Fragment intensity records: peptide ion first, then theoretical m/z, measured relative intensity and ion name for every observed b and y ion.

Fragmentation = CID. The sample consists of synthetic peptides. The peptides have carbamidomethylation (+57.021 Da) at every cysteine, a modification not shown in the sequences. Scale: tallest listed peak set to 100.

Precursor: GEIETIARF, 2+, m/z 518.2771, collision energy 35
166.086	23	y1
187.071	5	b2
300.155	10	b3
304.182	1	y5^2
322.187	18	y2
368.703	1	y6^2
393.224	36	y3
425.245	23	y7^2
429.198	13	b4
435.738	100	b8^2
489.766	1	y8^2
506.309	15	y4
530.246	6	b5
607.356	22	y5
643.330	20	b6
714.367	11	b7
736.399	24	y6
849.483	9	y7
870.468	86	b8

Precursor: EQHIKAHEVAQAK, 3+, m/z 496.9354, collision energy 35
147.113	1	y1
209.126	1	y4^2
218.150	1	y2
254.629	1	b4^2
258.108	1	b2
323.182	1	y6^2
346.208	1	y3
354.195	1	b6^2
391.711	1	y7^2
395.167	1	b3
417.246	1	y4
422.725	1	b7^2
427.230	1	y8^2
487.246	2	b8^2
491.277	100	y9^2
508.251	1	b4
516.314	1	y5
536.780	1	b9^2
547.819	3	y10^2
572.299	1	b10^2
616.349	5	y11^2
645.357	3	y6
671.847	1	b12^2
680.378	1	y12^2
707.383	1	b6
782.416	1	y7
844.442	1	b7
853.453	1	y8
981.548	1	y9
1143.591	1	b10

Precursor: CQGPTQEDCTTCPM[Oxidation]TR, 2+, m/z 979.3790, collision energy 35
276.167	1	y2
289.096	2	b2
346.118	5	b3
423.202	1	y3
443.171	1	b4
520.255	85	y4
544.218	3	b5
579.223	1	y9^2
672.277	9	b6
680.285	52	y5
707.773	2	y11^2
758.297	1	y12^2
781.333	32	y6
801.320	12	b7
806.824	20	y13^2
835.334	100	y14^2
882.381	28	y7
899.364	14	y15^2
916.346	32	b8
1042.411	36	y8
1076.377	6	b9
1157.438	40	y9
1177.425	8	b10
1278.473	10	b11
1286.481	42	y10
1414.540	10	y11
1438.503	29	b12
1515.587	2	y12
1612.640	13	y13
1669.661	22	y14
1682.591	3	b14
1783.639	5	b15

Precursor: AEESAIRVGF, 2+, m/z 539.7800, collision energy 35
166.086	12	y1
201.087	29	b2
223.108	26	y2
296.184	1	y5^2
322.176	30	y3
330.130	18	b3
375.219	1	y7^2
379.196	1	b7^2
417.162	10	b4
428.730	2	b8^2
439.740	22	y8^2
457.241	18	b9^2
478.277	92	y4
488.199	46	b5
504.261	3	y9^2
591.361	100	y5
601.283	34	b6
662.398	25	y6
749.430	43	y7
757.384	57	b7
856.452	39	b8
878.473	50	y8
913.474	20	b9

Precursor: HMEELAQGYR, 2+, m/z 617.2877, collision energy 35
175.119	1	y1
269.107	35	b2
297.653	1	y5^2
338.182	2	y2
354.195	1	y6^2
356.160	1	b6^2
395.204	9	y3
398.149	4	b3
448.700	1	b8^2
483.238	1	y8^2
523.262	11	y4
527.192	10	b4
530.232	1	b9^2
548.758	3	y9^2
594.299	21	y5
640.276	8	b5
707.383	18	y6
711.313	7	b6
836.426	28	y7
839.372	7	b7
896.393	2	b8
965.469	100	y8
1059.456	3	b9
1096.509	38	y9

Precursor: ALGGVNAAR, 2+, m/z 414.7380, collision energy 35
175.119	2	y1
185.128	25	b2
216.122	1	y4^2
242.150	4	b3
246.156	3	y2
265.656	1	y5^2
294.167	1	y6^2
299.171	3	b4
317.193	3	y3
322.677	8	y7^2
379.219	6	y8^2
398.240	13	b5
431.236	27	y4
512.283	1	b6
530.305	6	y5
583.320	1	b7
587.326	8	y6
644.347	100	y7
654.357	1	b8
757.432	1	y8

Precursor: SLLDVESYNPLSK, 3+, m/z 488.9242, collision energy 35
147.113	1	y1
174.118	1	y3^2
201.123	19	b2
222.644	9	y4^2
234.145	1	y2
279.666	4	y5^2
314.207	3	b3
347.229	1	y3
361.198	7	y6^2
404.714	19	y7^2
429.234	6	b4
444.282	29	y4
469.235	5	y8^2
518.769	2	y9^2
528.303	15	b5
558.325	20	y5
576.283	8	y10^2
632.825	100	y11^2
657.345	14	b6
689.367	2	y12^2
721.388	7	y6
744.377	7	b7
808.420	13	y7
907.441	3	b8
937.463	1	y8
1021.484	2	b9
1036.531	1	y9
1118.536	1	b10
1151.558	1	y10

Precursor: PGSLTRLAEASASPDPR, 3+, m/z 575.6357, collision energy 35
175.119	3	y1
194.103	1	y3^2
242.114	1	b3
242.629	1	y4^2
272.172	52	y2
286.145	1	y5^2
306.677	1	b6^2
355.198	1	b4
363.219	1	b7^2
365.180	1	y7^2
387.199	1	y3
398.737	1	b8^2
456.245	1	b5
463.259	4	b9^2
484.251	5	y4
498.777	6	b10^2
542.293	4	b11^2
557.280	6	y11^2
571.283	1	y5
612.346	3	b6
621.328	9	b13^2
635.331	1	y12^2
642.321	4	y6
669.854	1	b14^2
685.855	1	y13^2
725.430	1	b7
727.368	100	b15^2
729.353	3	y7
742.397	1	y14^2
785.913	1	y15^2
796.468	1	b8
800.390	2	y8
814.424	2	y16^2
925.510	2	b9
929.432	1	y9
996.547	2	b10
1000.469	1	y10
1083.579	1	b11
1154.616	1	b12
1241.648	1	b13
1269.655	1	y12

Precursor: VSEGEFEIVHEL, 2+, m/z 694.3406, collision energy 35
261.145	3	y2
316.150	5	b3
370.203	1	y6^2
373.172	3	b4
398.203	89	y3
443.737	1	y7^2
497.272	58	y4
502.214	19	b5
508.258	1	y8^2
536.769	1	y9^2
564.272	6	b10^2
601.290	51	y10^2
610.356	93	y5
628.793	68	b11^2
644.806	29	y11^2
649.283	16	b6
739.398	61	y6
778.325	30	b7
886.467	100	y7
891.409	36	b8
990.478	51	b9
1015.509	18	y8
1072.531	64	y9
1127.537	19	b10
1201.573	31	y10
1256.579	3	b11
1288.606	8	y11

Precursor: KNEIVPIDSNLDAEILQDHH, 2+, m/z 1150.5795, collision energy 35
372.188	1	b3
408.163	2	y3
485.272	3	b4
536.221	2	y4
584.340	30	b5
612.335	1	b11^2
649.305	6	y5
681.393	1	b6
696.331	1	y12^2
705.367	1	b13^2
753.845	1	y13^2
762.389	6	y6
769.888	1	b14^2
794.477	6	b7
810.387	1	y14^2
826.430	1	b15^2
858.913	8	y15^2
891.432	4	y7
908.447	3	y16^2
909.504	29	b8
962.469	25	y8
964.989	1	y17^2
996.536	2	b9
1004.515	1	b18^2
1029.510	3	y18^2
1073.045	11	b19^2
1077.496	12	y9
1086.532	9	y19^2
1110.579	4	b10
1190.580	3	y10
1223.663	4	b11
1304.623	3	y11
1338.690	23	b12
1391.655	37	y12
1409.727	3	b13
1506.682	11	y13
1538.770	6	b14
1619.766	2	y14
1651.854	7	b15
1716.819	100	y15
1764.938	5	b16
1815.887	10	y16
1892.996	4	b17
1928.971	2	y17